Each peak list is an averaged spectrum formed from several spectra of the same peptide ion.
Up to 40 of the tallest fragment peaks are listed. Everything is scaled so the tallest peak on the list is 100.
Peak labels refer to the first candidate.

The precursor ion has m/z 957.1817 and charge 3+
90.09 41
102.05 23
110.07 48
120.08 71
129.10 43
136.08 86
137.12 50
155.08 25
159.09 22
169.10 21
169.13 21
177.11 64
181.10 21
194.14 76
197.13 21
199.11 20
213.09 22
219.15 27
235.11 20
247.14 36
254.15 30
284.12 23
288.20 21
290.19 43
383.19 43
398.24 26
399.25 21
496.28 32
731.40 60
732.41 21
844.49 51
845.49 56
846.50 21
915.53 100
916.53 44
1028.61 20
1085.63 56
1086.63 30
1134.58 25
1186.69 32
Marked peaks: 129.10 a(2)+ | 136.08 imm(Y)
Peptide candidates:
1. GVLK(cm)PGVELVEPTSGNTGIALAYVAAAR(cm) (0.60)

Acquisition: Sample source (organism): Escherichia coli. Fragmented using HCD. Expect fragment mass errors of up to 0.5 m/z.